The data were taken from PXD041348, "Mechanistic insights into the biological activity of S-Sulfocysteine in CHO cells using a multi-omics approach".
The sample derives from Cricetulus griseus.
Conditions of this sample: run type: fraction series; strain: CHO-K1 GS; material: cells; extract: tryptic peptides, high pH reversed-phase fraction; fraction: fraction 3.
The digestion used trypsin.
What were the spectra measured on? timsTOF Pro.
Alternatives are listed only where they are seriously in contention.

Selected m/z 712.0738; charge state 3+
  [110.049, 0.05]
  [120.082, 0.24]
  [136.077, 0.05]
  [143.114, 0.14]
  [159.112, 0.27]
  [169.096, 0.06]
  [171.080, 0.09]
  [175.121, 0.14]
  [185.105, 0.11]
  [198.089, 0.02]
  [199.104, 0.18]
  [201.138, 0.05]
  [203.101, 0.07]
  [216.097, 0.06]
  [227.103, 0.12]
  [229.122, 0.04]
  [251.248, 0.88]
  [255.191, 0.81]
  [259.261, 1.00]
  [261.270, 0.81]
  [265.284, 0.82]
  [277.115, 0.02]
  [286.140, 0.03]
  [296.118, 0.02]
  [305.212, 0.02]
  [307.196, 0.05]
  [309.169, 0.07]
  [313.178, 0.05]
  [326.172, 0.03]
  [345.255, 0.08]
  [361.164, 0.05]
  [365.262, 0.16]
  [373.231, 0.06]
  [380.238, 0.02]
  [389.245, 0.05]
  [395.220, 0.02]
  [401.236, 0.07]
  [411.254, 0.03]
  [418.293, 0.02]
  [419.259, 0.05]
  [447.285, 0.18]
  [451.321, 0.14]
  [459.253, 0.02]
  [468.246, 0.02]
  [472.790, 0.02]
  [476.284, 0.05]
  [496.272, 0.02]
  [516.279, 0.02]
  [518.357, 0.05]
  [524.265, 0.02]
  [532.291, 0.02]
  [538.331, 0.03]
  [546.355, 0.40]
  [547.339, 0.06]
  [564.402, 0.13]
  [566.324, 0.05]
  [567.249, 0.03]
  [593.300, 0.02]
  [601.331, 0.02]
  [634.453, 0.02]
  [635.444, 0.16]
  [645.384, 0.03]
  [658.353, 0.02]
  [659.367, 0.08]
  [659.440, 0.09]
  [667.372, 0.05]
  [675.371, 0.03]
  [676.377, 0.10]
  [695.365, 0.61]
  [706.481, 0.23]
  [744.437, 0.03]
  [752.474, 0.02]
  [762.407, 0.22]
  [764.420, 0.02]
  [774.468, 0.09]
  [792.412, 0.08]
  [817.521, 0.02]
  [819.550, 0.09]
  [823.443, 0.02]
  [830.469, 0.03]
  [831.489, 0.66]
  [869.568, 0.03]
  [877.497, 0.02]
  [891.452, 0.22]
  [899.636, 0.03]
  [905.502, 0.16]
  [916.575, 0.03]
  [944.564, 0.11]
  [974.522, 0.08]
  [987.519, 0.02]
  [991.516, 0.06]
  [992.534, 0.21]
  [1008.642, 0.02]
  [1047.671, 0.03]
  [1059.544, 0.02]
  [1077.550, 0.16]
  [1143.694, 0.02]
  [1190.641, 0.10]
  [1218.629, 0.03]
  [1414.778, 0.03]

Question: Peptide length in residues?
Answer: Its length is 18 residues.

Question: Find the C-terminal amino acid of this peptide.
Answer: Arginine, symbol R.

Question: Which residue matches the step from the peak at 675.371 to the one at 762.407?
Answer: That is a gap of 87.036, so it matches serine (S) (residue mass 87.032).

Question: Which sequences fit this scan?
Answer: {"(tmtpro)-AAVLDGILSVESQASTIR": 0.99}

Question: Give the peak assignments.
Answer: 175.12 -> y1 +R; 389.25 -> y3 +TI; 476.28 -> y4 +S; 675.37 -> y6 +QA; 762.41 -> y7 +S; 891.45 -> y8 +E; 1077.55 -> y10 +SV; 1190.64 -> y11 +L; 447.29 -> b2 +(tmtpro)-AA; 546.36 -> b3 +V; 659.44 -> b4 +L; 774.47 -> b5 +D; 831.49 -> b6 +G; 944.56 -> b7 +I; 459.25 -> y4-NH3; 658.35 -> y6-NH3; 1059.54 -> y10-H2O; 518.36 -> a3; 916.58 -> a7; 286.14 -> int LDG; 305.21 -> whole tag
Another precursor seems to contribute: (tmtpro)-NFEPLSPEVLAALK(tmtpro), 3+, precursor 712.76. Ions: 451.32 -> y1; 564.40 -> y2; 566.32 -> b2; 635.44 -> y3; 695.37 -> b3; 706.48 -> y4; 905.50 -> b5; 992.53 -> b6; 1047.67 -> y7; 1218.63 -> b8